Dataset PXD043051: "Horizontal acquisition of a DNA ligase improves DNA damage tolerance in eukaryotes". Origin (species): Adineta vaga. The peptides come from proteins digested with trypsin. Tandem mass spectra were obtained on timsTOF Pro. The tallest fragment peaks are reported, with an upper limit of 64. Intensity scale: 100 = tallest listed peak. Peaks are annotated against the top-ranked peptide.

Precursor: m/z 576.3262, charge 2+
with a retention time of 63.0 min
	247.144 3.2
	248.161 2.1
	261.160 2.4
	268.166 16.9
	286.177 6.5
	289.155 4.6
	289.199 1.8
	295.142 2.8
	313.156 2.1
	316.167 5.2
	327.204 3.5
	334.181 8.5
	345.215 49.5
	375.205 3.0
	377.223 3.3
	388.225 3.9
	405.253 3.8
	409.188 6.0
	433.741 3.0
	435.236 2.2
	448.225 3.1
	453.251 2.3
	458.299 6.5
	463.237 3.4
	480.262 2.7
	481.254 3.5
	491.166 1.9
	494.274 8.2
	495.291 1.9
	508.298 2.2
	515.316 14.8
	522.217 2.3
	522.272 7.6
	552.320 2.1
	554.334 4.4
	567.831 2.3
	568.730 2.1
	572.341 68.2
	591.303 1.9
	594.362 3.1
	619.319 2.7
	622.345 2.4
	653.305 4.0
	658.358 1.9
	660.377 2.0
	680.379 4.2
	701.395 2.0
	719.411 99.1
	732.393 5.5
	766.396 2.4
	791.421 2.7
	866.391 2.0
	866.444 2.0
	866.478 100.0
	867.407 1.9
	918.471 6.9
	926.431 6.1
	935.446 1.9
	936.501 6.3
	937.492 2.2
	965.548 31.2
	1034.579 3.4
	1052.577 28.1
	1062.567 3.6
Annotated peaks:
y2+ +TK 248.161
y3+ +P 345.215
y4+ +L 458.299
y5+ +G 515.316
y6+ +G 572.341
y7+ +F 719.411
y8+ +F 866.478
y8++ 433.741
y9+ +V 965.548
y10+ +S 1052.577
b3+ +VSV 286.177
y3-H2O+ 327.204
y6-H2O+ 554.334
y7-H2O+ 701.395
b3-H2O+ 268.166
b6-H2O+ 619.319
internal-VF 247.144
internal-FF 295.142
internal-FGGL 375.205
internal-FFGG 409.188
Best match: VSVFFGGLPTK
Probability: 0.99
Runners-up: none found
Mods: none
Chemical formula: C56H86N12O14
Intensity explained: 75%
Cleavages seen: 9 of 10
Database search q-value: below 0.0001
Observed mass: 1150.638 Da
Order not fixed by the main ion series: T10-K11